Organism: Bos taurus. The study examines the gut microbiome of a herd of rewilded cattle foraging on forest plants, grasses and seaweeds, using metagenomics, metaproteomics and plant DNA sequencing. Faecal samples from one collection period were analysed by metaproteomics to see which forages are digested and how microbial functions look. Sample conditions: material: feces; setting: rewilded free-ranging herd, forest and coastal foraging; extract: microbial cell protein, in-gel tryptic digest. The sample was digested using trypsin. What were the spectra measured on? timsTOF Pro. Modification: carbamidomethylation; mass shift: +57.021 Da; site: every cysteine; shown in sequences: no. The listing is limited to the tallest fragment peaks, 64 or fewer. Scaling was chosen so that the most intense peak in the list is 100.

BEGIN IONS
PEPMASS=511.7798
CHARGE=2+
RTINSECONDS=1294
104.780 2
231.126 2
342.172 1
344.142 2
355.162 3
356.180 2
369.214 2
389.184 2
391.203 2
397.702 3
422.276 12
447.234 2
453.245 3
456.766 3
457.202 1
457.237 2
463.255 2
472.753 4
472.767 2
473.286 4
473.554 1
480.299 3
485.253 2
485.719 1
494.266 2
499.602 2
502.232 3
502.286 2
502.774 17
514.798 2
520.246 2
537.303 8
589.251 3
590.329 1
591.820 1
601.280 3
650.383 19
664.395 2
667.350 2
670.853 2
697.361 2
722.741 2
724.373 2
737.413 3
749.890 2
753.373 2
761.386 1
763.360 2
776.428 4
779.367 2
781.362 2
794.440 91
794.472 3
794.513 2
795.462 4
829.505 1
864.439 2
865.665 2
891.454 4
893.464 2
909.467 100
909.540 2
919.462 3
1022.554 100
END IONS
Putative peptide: LDGSLDFKK, probability 0.99
Explained intensity: 77%; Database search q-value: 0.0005; From protein: Fibrinogen gamma-B chain (FGG, P12799); Organism: Bos taurus; Order not fixed by the main ion series: F7-K9
Explained peaks: 355.162 is b4-H2O, 369.214 is y6++, 422.276 is y3, 502.774 is parent-H2O++, 537.303 is y4, 601.280 is b6, 650.383 is y5, 737.413 is y6, 776.428 is y7-H2O, 794.440 is y7, 891.454 is y8-H2O, 909.467 is y8, 1022.554 is parent